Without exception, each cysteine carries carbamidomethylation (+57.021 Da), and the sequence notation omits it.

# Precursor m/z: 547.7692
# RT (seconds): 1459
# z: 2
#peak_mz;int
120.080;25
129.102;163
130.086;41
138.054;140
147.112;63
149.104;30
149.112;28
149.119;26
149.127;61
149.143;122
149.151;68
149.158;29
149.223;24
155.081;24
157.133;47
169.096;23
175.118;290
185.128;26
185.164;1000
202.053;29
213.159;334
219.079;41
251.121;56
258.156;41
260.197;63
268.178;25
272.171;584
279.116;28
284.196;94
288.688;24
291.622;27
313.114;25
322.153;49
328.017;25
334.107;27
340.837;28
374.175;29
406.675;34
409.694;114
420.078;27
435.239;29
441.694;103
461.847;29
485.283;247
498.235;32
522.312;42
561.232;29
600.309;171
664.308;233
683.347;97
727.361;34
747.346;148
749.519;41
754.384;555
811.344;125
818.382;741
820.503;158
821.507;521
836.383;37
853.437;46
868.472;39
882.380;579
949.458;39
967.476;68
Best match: VIAM[+15.9949]DNIM[+15.9949]R
Probability: 0.99
Modifications: oxidation on M4 and oxidation on M8
Formula: C44H79N13O15S2
Mass error: -2.0 ppm
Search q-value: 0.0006
Source protein: Probable membrane transporter protein (Fjoh_3317, A5FEM9)
Residues: 184-192
Order not shown by the fragments: D5-N6
Fragment matches: 175.118 y1, 185.164 a2, 213.159 b2, 258.156 y2-CH4SO, 284.196 b3, 322.153 y2, 334.107 int AM[+15.9949]D, 409.694 y7-CH4SO²⁺, 435.239 y3, 441.694 y7²⁺, 485.283 y4-CH4SO, 498.235 y8²⁺, 600.309 y5-CH4SO, 664.308 y5, 747.346 y6-CH4SO, 811.344 y6, 818.382 y7-CH4SO, 882.380 y7

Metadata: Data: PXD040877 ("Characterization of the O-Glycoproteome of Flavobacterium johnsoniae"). Species sampled: Flavobacterium johnsoniae UW101. Conditions of this sample: strain: UW101; extract: SDS-PAGE gel bands, trypsin digest. Digestion of the proteins employed trypsin. The instrument used was Orbitrap Fusion Lumos.